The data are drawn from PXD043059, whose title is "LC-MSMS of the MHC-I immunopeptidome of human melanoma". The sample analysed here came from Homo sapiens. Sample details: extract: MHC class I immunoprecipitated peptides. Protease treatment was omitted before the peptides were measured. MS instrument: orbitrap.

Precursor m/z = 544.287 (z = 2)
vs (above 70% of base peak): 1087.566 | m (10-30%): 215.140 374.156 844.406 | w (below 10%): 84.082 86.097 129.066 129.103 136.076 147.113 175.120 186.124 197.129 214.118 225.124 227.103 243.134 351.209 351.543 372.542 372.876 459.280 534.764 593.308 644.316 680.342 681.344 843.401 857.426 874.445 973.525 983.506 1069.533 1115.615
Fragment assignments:
175.120 → y1
459.280 → y4
874.445 → y8
973.525 → y9
214.118 → b2
644.316 → y6-NH3
857.426 → y8-NH3
186.124 → a2
1087.566 → p
Best candidate: NVNVSDRAGR
ID confidence: highly likely, 90%
Modified residues: none
Chemical formula: C42H74N18O16
Calculated monoisotopic mass: 1086.5530 Da
Explained intensity: 51%
Cleavages seen: 4 of 9
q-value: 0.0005
Source protein: Serine/threonine-protein phosphatase 6 regulatory ankyrin repeat subunit A (ANKRD28, O15084)
Protein positions: 132-141